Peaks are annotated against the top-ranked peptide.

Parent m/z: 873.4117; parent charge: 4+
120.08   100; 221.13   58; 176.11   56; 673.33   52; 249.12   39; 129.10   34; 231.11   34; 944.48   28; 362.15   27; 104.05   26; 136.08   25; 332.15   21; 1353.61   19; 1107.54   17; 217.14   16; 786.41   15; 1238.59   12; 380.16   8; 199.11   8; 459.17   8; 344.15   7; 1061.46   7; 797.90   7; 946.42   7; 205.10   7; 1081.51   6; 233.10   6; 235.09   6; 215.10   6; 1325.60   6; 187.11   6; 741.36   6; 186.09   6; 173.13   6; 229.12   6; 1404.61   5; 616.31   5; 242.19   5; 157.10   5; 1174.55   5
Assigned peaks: 235.09 = y2 +TD | 332.15 = y3 +P | 616.31 = y5 +RQ | 673.33 = y6 +G | 786.41 = y7 +L | 944.48 = y9 +AS | 1107.54 = y10 +Y | 1238.59 = y11 +M | 1353.61 = y12 +D | 741.36 = y13++ +K | 797.90 = y14++ +L | 1081.51 = y28+++ | 249.12 = b2 +FT | 380.16 = b3 +M | 1325.60 = b11 | 231.11 = b2-H2O | 362.15 = b3-H2O | 221.13 = a2 | 187.11 = internal DV-CO | 199.11 = internal PT | 205.10 = internal TM-CO | 215.10 = internal DV | 229.12 = internal ID | 233.10 = internal TM | 242.19 = internal LK | 344.15 = internal DVE | 459.17 = internal DVED | 104.05 = immonium M | 120.08 = immonium F | 136.08 = immonium Y
Peptide matches:
- FTMIDQNRDGFIDVEDLKDMYASLGRQPTD (confidence 0.90)
Monoisotopic mass: 3489.6181 Da | Neutral mass: 3489.618 Da | Specificity: one end was not made by the enzyme | Residues whose order the peaks leave open: F1-T2, I4-F11, I12-D16, A22-S23, R26-Q27, T29-D30

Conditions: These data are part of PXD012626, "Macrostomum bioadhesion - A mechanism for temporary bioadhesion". In terms of species, the sample is from Macrostomum lignano. Sample details: strain: DV1; material: tail tissue; extract: deglycosylated. Peptides were produced with Lys-N as the protease. Instrument: Q Exactive (fragmentation by HCD).